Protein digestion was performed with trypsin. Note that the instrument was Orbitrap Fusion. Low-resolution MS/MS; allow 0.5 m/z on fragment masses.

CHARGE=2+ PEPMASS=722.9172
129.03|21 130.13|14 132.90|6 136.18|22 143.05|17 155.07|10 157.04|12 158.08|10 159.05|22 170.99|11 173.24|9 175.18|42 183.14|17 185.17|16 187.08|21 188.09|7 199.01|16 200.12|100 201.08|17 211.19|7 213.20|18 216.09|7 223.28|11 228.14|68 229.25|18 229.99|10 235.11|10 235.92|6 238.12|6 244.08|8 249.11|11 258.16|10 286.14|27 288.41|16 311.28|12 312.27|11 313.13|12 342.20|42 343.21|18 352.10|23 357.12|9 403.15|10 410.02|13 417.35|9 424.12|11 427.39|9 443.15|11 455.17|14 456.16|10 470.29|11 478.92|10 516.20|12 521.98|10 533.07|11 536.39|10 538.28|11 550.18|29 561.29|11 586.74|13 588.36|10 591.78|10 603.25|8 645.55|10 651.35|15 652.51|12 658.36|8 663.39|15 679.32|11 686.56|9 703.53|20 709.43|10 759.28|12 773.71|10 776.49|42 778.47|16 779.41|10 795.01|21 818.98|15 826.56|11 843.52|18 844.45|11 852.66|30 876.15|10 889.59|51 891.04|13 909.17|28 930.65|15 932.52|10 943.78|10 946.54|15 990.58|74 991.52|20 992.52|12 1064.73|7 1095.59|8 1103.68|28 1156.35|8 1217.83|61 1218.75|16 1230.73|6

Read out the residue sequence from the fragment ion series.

The precursor sits at m/z 722.9172 with charge 2+, so the neutral mass is 1443.820 Da.

y series, C-terminal residue first, counted from water plus a proton (19.018):
y1 175.18: +156.16 = R
y3 403.15: +227.97 = possibly D + L/I, or E + V, or M + P, or N + N
y4 550.18: +147.03 = F
y5 663.39: +113.21 = L/I
y6 776.49: +113.10 = L/I
y7 889.59: +113.10 = L/I
y8 990.58: +100.99 = T
y9 1103.68: +113.10 = L/I
y10 1217.83: +114.15 = N
From: last y ion; to: whole peptide (MH+); difference: 227.00 = possibly A + R, or K/Q + V, or L/I + N

b ladder, starting at 1.007 for a proton, read from the N-terminus:
b2 228.14: +227.13 = possibly A + R, or K/Q + V, or L/I + N
b3 342.20: +114.06 = N
b4 455.17: +112.97 = L/I

Combined: [gap 227.13]NLTLLLF[gap 227.97]R. These steps give only the mass of each gap. Each L may be isoleucine.

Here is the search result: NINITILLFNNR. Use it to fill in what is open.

NI accounts for the 227.13 gap (calc. 227.127).
NN accounts for the 227.97 gap (calc. 228.086).
The peptide's calculated mass is 1443.820 Da.

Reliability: 0.99
Peak identities:
175.18,y1
200.12,a2
211.19,b2-17
228.14,b2
342.20,b3
403.15,y3
427.39,a4
455.17,b4
538.28,b5-18
550.18,y4
663.39,y5
776.49,y6
889.59,y7
990.58,y8
991.52,y8 iso1
1103.68,y9
1217.83,y10
1218.75,y10 iso1